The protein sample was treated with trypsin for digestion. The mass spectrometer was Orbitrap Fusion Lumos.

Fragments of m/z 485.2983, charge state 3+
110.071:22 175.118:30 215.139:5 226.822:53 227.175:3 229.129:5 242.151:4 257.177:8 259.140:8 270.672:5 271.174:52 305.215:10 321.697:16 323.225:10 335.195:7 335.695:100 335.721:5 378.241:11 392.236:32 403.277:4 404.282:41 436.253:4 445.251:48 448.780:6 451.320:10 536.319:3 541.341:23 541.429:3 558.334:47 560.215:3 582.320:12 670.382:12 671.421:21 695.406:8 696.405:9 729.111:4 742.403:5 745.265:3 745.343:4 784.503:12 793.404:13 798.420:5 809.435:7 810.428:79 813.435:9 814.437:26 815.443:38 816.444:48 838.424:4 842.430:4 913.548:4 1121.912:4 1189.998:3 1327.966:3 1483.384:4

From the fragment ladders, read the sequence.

The 3+ precursor at m/z 485.2983 corresponds to a neutral mass of 1452.873 Da.

With water plus a proton (19.018) as the starting point, the y ladder from the C-terminus reads:
y1 175.118: +156.100 = R
y(n) 445.251: +270.133 = perhaps N + R (order unknown)
y(n) 558.334: +113.083 = L/I
y(n) 671.421: +113.087 = L/I
y(n) 784.503: +113.082 = L/I
y(n) 913.548: +129.045 = E
From: last y ion; to: whole peptide (MH+); difference: 540.33 = perhaps H + V, after taking off the terminal +304.21 (order unknown)

The b ions, taken from the N-terminus, build up from a proton (1.007):
b1 404.282: +403.275 = V with the terminal +304.21
b2 541.341: +137.059 = H
b3 670.382: +129.041 = E

Reading, N- to C-terminus: [TMTpro]-VHELLL(270.133 Da)R (unresolved stretches are given as masses). L stands for leucine or isoleucine, which have the same mass.

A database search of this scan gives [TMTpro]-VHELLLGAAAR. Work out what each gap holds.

270.133 = GAAA (calculated 270.133)
Calculated mass 1452.874 Da; observed 1452.873 Da.

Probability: 0.99
Interpreted peaks: 335.695 = b3++ | 271.174 = b2++ | 445.251 = y5 | 558.334 = y6 | 404.282 = b1 | 392.236 = b4++ | 175.118 = y1 | 541.341 = b2 | 110.071 = imm(H) | 671.421 = y7 | 784.503 = y8 | 670.382 = b3 | 305.215 = cleaved tag | 448.780 = b5++ | 229.129 = y2-NH3 | 913.548 = y9 | 242.151 = int LGA | 227.175 = int LL